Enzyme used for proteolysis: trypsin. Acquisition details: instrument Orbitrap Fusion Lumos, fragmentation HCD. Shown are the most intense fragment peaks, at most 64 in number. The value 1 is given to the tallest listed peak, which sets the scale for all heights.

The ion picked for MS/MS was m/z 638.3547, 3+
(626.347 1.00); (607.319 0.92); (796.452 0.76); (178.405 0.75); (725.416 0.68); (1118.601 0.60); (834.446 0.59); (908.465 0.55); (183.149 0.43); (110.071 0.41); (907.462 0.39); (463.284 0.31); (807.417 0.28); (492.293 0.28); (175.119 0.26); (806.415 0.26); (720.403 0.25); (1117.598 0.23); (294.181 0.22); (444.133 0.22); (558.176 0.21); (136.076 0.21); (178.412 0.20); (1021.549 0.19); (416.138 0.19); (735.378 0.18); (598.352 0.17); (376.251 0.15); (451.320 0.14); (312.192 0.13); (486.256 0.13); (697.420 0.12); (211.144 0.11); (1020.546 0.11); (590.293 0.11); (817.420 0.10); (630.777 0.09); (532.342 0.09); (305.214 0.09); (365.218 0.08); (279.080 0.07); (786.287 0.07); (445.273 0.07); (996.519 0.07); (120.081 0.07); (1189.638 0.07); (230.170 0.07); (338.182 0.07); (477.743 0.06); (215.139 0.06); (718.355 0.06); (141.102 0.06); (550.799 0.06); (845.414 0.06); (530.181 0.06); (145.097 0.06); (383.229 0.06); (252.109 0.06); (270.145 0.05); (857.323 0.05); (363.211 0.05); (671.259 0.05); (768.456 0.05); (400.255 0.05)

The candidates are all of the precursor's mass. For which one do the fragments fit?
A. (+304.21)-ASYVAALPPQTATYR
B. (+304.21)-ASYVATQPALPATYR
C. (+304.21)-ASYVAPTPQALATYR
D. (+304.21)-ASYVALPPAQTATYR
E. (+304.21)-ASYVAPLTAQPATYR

Choice E ((+304.21)-ASYVAPLTAQPATYR). Matching the b and y ions to the spectrum gives 8 for A, 10 for B, 9 for C, 9 for D and 13 for E.

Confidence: 0.99
Fragment annotation: 175.119 y1; 338.182 y2; 607.319 y5; 735.378 y6; 806.415 y7; 907.462 y8; 1020.546 y9; 1117.598 y10; 376.251 b1; 463.284 b2; 626.347 b3; 725.416 b4; 796.452 b5; 590.293 y5-NH3; 718.355 y6-NH3; 445.273 b2-H2O; 598.352 a3; 697.420 a4; 768.456 a5; 183.149 int(PL-CO); 211.144 int(PL); 215.139 int(LT); 270.145 int(PAT); 294.181 int(PLT-H2O); 312.192 int(PLT); 383.229 int(APLT); 136.076 Imm-Y; 305.214 whole tag